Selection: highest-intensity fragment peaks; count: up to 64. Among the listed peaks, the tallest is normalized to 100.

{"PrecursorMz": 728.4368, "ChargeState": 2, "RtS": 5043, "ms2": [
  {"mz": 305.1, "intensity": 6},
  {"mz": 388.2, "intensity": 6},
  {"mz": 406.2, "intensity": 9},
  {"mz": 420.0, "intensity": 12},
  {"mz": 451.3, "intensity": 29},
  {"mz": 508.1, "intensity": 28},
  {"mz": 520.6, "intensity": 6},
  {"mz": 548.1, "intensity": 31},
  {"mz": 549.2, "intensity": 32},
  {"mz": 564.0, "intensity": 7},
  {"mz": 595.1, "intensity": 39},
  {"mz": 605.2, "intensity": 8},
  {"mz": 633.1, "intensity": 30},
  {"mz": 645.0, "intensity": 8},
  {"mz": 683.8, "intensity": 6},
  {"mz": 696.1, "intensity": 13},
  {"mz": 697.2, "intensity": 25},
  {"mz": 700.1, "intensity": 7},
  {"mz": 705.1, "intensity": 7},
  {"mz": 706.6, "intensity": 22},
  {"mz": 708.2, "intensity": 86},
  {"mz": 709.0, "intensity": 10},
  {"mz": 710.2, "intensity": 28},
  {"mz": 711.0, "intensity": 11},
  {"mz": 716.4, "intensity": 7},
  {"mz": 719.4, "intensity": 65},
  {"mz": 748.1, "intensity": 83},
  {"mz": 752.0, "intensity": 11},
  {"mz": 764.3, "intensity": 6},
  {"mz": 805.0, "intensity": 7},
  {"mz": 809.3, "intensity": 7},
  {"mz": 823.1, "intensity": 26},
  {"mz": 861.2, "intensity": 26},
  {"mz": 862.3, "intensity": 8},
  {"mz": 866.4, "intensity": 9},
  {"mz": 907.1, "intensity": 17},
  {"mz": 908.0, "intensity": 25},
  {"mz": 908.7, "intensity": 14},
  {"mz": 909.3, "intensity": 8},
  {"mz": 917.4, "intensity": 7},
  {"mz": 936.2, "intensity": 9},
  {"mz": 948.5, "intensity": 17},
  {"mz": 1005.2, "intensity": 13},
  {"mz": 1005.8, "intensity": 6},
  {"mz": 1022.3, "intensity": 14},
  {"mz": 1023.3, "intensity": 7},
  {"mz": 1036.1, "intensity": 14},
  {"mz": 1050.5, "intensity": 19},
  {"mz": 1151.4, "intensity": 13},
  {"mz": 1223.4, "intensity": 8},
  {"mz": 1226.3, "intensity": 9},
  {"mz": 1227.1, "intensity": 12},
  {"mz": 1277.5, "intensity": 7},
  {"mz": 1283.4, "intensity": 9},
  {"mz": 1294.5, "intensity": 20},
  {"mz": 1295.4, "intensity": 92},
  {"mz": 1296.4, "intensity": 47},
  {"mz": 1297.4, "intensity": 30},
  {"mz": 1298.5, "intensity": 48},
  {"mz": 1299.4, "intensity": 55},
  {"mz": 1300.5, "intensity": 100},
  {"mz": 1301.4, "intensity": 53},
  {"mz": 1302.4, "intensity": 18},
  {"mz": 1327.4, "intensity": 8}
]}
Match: [+304.2071]-TNIDLSGK[+304.2071]
ID confidence: confident
Competing matches: none in contention
Modified residues: a TMTpro tag on the N-terminus and a TMTpro tag on K8
Mass error: +0.0 ppm
Explained intensity: 36%
Neutral mass: 1454.859 Da
Fragment ions:
708.2: y4
748.1: b4
719.4: prec-H2O(2+)
595.1: y3
633.1: b3
451.3: y1
508.1: y2
823.1: y5
861.2: b5
1050.5: y7
948.5: b6
1005.2: b7
709.0: y4 iso1
936.2: y6
406.2: b1
605.2: a3
862.3: b5 iso1
805.0: y5-H2O

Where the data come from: The sample derives from Bacillus phage SPO1. The sample: material: phage-infected cell lysate; extract: soluble protein after heat treatment (PISA); multiplexed conditions: buffer control, 3′3′-cGAMP 200 µM, 3′3′-cGG 200 µM; heat gradient 48–58 °C. The digestion used trypsin. Peptides were fragmented with CID and the spectra were recorded on Orbitrap Eclipse. Fragments were measured at unit resolution, so match them within 0.5 m/z.